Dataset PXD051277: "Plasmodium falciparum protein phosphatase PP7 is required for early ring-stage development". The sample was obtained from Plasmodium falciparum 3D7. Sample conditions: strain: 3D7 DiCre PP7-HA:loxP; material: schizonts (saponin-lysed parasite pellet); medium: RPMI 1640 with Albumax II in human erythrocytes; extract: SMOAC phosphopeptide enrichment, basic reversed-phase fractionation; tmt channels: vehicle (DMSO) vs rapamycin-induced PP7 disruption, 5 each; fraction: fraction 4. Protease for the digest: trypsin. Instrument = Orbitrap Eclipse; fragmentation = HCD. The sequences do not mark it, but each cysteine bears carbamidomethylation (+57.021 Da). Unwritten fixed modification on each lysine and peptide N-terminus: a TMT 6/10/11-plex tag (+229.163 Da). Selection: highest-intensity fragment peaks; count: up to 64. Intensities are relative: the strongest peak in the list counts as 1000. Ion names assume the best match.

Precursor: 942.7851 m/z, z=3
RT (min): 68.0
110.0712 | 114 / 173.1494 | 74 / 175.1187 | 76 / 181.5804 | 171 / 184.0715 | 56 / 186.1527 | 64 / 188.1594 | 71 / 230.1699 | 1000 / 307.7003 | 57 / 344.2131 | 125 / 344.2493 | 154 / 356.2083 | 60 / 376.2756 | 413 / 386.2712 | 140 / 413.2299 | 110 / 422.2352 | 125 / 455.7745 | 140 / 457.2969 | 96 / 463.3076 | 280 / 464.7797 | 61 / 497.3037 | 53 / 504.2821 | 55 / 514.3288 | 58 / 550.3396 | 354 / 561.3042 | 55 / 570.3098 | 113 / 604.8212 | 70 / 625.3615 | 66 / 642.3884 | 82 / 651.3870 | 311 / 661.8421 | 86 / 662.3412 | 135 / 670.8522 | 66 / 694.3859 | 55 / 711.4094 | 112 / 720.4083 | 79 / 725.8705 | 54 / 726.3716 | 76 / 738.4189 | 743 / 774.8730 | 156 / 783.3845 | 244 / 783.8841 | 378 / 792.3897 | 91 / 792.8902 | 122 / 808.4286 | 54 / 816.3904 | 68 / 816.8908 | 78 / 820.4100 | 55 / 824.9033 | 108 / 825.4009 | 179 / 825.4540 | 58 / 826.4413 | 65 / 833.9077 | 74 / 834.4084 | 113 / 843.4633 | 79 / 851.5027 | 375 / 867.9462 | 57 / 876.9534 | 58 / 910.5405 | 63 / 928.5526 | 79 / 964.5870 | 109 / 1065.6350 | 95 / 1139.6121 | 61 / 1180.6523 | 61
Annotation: 230.17 cleaved tag, 738.42 y5, 376.28 y1, 851.50 y6, 550.34 y3, 651.39 y4, 463.31 y2, 386.27 b1, 422.24 b5²⁺, 570.31 b8-H3PO4²⁺, 711.41 b4-H2O, 413.23 b5-H2O²⁺, 964.59 y7, 1065.64 y8, 642.39 b3, 843.46 b5, 720.41 y5-H2O, 625.36 b3-NH3, 826.44 b5-NH3, 1180.65 y9, 1139.61 b8-H3PO4, 356.21 b4-H2O²⁺, 514.33 b2, 825.45 b5-H2O, 497.30 b2-NH3
Suggested sequence: RQQSNIS[Phospho]NS[Phospho]NQDTLLSTSSK
Conf.: 75%
Runners-up: RQQS[Phospho]NISNS[Phospho]NQDTLLSTSSK 15%; RQQSNIS[Phospho]NSNQDT[Phospho]LLSTSSK 5%
Species: Plasmodium falciparum
Neutral mass: 2825.333 Da